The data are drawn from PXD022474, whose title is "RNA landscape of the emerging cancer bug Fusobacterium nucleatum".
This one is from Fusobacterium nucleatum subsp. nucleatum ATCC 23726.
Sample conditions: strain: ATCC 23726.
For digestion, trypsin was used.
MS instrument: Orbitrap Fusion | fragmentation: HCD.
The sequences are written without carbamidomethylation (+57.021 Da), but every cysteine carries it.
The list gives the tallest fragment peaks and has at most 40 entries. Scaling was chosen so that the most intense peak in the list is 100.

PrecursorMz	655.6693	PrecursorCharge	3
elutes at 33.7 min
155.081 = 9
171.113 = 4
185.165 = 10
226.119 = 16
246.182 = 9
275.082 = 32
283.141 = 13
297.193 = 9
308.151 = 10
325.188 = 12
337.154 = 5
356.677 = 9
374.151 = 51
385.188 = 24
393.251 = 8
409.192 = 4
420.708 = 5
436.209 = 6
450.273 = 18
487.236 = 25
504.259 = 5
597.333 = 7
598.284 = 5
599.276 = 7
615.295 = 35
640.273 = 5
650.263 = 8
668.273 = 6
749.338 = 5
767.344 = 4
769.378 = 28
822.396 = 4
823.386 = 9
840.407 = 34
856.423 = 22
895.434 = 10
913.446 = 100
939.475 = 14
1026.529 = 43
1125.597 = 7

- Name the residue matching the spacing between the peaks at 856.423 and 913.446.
  Spacing 57.023 -> glycine (G), residue mass 57.021.

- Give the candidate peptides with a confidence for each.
  1) NCVIQPGAVIGSDGFGFVK (very high)

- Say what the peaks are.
  - 913.446: y9
- 374.151: b3
- 1026.529: y10
- 615.295: b5
- 840.407: b8
- 275.082: b2
- 487.236: b4
- 856.423: y8
- 450.273: y4
- 226.119: internal QP
- 939.475: b9
- 283.141: internal QPG
- 325.188: internal PGAV
- 895.434: y9-H2O
- 155.081: internal PG
- 246.182: y2
- 823.386: b8-NH3
- 393.251: y3
- 1125.597: y11
- 409.192: internal GFGF
- 171.113: internal AV
- 822.396: b8-H2O